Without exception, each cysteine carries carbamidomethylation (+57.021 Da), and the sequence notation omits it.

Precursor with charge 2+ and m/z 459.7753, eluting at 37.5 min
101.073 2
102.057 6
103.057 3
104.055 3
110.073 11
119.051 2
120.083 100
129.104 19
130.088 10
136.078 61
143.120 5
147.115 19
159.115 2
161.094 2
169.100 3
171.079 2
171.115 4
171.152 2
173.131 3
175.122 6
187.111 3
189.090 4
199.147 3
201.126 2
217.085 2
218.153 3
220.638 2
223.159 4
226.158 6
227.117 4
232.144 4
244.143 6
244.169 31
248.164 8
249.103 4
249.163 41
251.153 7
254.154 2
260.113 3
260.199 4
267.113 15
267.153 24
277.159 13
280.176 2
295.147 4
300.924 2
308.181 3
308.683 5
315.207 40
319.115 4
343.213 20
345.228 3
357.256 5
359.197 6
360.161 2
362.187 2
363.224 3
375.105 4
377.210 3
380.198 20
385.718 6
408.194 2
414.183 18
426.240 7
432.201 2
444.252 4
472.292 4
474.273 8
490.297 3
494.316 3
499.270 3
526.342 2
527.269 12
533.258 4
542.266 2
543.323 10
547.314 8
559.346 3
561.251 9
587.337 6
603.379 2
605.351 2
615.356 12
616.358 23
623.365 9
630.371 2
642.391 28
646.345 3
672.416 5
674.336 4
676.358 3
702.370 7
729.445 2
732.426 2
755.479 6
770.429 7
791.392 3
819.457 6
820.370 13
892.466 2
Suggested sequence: YLVVEPAK
Confidence: 99%
Elemental formula: C44H71N9O12
Monoisotopic mass: 917.5222 Da
Mass error: +15.0 ppm
Matched intensity: 32%
Protein: RNA-binding protein KhpB (khpB, A0A7Z8CZI5)
Identified fragments: 102.057 -> imm(E), 129.104 -> y1-H2O, 130.088 -> y1-NH3, 136.078 -> imm(Y), 147.115 -> y1, 201.126 -> y2-NH3, 218.153 -> y2, 249.163 -> a2, 277.159 -> b2, 315.207 -> y3, 426.240 -> y4-H2O, 444.252 -> y4, 543.323 -> y5, 642.391 -> y6, 755.479 -> y7
Probable co-eluting peptide: FFEHIPK (2+, m/z 459.25): 244.169 -> y2, 295.147 -> b2, 357.256 -> y3, 494.316 -> y4, 561.251 -> b4, 623.365 -> y5, 674.336 -> b5, 770.429 -> y6

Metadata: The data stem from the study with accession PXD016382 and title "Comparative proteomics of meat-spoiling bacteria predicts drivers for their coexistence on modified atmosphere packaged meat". The sample: material: bacterial cells; medium: meat simulation medium; time: exponential growth phase. The sample was digested using trypsin. Recorded with HCD fragmentation (instrument: Q Exactive HF-X).